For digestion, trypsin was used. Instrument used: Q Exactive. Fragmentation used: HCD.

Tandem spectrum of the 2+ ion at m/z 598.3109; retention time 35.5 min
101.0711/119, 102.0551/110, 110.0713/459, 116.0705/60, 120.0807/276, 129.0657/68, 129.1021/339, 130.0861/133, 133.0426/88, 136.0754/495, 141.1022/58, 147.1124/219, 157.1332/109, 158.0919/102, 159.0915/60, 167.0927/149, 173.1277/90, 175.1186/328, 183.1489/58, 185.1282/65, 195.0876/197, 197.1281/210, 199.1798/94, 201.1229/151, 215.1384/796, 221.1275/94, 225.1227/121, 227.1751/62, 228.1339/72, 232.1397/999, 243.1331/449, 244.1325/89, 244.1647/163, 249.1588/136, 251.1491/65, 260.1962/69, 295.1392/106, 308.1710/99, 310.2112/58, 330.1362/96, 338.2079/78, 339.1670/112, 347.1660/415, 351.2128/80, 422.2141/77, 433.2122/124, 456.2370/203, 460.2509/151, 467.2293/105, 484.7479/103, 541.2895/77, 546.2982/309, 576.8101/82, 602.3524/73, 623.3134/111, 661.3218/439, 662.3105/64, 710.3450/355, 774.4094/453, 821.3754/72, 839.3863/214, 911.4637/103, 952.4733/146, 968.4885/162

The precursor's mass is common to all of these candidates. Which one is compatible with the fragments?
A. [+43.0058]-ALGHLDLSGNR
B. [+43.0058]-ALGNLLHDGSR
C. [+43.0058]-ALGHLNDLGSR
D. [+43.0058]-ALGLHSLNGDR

A
Counting the matched b and y ions gives 12 for A, 7 for B, 10 for C and 9 for D.

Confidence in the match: good, 85%
Interpreted peaks: 175.1186: y1, 433.2122: y4, 546.2982: y5, 661.3218: y6, 774.4094: y7, 911.4637: y8, 456.2370: y8(2+), 968.4885: y9, 484.7479: y9(2+), 541.2895: y10(2+), 228.1339: b2, 422.2141: b4, 158.0919: y1-NH3, 308.1710: internal-LGH, 110.0713: H immonium